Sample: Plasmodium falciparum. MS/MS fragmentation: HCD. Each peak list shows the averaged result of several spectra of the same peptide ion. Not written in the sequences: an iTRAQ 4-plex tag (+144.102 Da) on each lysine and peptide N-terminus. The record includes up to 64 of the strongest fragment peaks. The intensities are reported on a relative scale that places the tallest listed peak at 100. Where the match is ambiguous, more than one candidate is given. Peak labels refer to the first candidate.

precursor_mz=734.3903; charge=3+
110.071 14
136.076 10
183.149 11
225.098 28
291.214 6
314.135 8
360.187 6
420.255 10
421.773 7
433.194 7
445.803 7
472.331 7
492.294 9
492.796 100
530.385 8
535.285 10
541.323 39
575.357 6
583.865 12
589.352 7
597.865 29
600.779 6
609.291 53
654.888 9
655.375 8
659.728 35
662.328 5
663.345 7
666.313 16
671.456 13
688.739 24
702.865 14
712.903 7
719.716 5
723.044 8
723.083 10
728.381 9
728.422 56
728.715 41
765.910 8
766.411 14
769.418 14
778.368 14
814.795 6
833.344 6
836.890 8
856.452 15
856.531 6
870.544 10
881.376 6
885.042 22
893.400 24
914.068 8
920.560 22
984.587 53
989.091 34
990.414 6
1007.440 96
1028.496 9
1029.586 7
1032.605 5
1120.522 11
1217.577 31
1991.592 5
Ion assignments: [(291.214, "y1"), (420.255, "y2"), (492.796, "b6 2+"), (530.385, "b2"), (535.285, "y3"), (541.323, "b7 2+"), (589.352, "b8-NH3 2+"), (597.865, "b8 2+"), (600.779, "y9-NH3 2+"), (609.291, "y9 2+"), (654.888, "b9 2+"), (663.345, "y4"), (666.313, "y10 2+"), (728.381, "parent-H2O 3+"), (728.715, "parent-NH3 3+"), (778.368, "y5"), (870.544, "b5"), (893.400, "y6"), (984.587, "b6"), (990.414, "y7-NH3"), (1007.440, "y7"), (1120.522, "y8"), (1217.577, "y9")]
Interpretation: KIPGWNPINDDQDEK (99%)
Elemental formula: C89[13C]9H153N24[15N]3O30 | Monoisotopic mass: 2200.1490 Da | Explained intensity: 54% | Cleavages seen: 11 of 14 | Order not shown by the fragments: K1-I2, P3-W5